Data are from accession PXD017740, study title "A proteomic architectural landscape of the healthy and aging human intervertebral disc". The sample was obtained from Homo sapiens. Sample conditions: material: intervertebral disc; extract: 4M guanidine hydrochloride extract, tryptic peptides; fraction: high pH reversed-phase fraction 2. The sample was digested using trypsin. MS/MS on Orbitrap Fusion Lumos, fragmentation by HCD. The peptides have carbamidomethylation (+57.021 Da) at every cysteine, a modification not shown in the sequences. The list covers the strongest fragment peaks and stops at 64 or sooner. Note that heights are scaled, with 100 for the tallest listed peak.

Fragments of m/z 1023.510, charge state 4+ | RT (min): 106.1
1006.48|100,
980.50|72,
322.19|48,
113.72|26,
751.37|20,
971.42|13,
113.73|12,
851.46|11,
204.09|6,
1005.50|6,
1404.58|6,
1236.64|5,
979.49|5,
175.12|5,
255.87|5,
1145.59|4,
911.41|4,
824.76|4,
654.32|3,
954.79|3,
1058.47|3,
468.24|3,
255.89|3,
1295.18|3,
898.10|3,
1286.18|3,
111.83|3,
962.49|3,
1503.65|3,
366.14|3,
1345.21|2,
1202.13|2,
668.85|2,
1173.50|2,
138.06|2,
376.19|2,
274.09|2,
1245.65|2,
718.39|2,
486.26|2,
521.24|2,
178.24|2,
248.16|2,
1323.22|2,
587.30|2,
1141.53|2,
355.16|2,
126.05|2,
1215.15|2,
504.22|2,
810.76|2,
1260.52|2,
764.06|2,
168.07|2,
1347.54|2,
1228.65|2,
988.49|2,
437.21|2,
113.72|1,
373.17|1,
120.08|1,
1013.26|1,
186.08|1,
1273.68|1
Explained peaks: y(2) +TK = 248.16; b(12)^2 = 668.85; b(13)^2 +V = 718.39; b(20)^2 = 1145.59; b(20)^3 = 764.06; b(21)^2 +I = 1202.13; b(22)^2 +S = 1245.65; b(23)^2 +V = 1295.18; b(22)-H2O^2 = 1236.64; b(23)-H2O^2 = 1286.18; immonium F = 120.08
Possible sequences:
1. VPGGLAEHK[Carbamyl]YIQVVYLHNNNISVVGSSDFCPPGHNTK - 0.25
2. [Carbamyl]-VPGGLAEHKYIQVVYLHNNNISVVGSSDFCPPGHNTK - 0.05
3. other - 0.70
Too few site-determining ions to place the modification firmly.